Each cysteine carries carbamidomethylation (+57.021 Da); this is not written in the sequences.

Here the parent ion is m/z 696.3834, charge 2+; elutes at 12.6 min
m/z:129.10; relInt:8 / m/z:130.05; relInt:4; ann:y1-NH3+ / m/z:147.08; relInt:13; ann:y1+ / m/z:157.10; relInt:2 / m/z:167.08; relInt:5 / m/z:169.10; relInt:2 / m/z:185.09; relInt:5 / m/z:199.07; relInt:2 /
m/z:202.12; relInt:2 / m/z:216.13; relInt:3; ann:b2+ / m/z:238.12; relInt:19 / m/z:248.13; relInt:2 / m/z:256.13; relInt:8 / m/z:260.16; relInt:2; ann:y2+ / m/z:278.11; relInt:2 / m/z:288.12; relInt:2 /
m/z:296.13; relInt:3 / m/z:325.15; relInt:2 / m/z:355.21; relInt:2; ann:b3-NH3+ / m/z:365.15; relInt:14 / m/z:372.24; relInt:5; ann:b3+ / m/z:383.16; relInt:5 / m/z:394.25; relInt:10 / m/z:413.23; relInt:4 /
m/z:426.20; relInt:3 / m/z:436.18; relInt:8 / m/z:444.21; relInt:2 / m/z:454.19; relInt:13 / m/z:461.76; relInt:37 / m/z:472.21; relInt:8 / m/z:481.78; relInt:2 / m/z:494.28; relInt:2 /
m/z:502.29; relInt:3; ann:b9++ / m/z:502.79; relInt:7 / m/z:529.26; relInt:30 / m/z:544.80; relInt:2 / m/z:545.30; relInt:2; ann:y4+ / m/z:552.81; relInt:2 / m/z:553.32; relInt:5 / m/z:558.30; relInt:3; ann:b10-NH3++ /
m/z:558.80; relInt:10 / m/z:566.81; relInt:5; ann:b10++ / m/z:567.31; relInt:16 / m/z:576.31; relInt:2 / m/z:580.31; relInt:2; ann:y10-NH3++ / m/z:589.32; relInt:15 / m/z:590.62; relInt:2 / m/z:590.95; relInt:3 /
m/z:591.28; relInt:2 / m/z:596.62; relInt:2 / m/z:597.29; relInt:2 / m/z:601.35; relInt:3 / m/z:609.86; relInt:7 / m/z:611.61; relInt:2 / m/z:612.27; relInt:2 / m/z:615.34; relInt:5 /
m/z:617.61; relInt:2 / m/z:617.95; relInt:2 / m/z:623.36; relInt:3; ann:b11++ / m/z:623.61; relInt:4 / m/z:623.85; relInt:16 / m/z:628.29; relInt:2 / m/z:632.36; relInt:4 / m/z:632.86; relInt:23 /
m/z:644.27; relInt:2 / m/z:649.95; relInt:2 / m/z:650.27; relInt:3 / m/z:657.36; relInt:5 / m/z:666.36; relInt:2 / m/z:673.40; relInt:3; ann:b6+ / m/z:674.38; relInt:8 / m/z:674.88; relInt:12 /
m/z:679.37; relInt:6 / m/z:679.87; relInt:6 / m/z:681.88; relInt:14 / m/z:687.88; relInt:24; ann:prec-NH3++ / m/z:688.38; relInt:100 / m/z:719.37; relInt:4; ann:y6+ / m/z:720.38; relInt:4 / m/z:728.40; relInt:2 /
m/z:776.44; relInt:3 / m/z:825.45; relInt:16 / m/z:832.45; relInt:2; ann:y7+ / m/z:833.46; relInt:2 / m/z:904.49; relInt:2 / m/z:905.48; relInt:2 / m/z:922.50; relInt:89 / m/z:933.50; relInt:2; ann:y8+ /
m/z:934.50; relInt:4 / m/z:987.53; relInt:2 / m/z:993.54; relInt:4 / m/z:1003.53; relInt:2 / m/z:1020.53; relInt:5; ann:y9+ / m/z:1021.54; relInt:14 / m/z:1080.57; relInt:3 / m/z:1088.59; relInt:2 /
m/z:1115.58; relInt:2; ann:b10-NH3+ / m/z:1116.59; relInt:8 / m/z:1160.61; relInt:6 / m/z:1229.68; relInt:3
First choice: SKRSTISSREIQ 90%
PTMs: none
Calculated mass: 1390.7528 Da
Error: -0.4 ppm
Matched intensity: 12%
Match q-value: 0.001
Source protein: Histone H2B type 1-A (H2BC1, Q96A08)
Protein positions: 86-97
Peptide ends: one end was not made by the enzyme

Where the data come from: The origin of the sample is Homo sapiens. Conditions of this sample: material: sperm; extract: acid-extracted protamines, gel bands of protamine 1 and 2. Proteolytic enzyme: chymotrypsin. Instrument of acquisition: Orbitrap Fusion Lumos.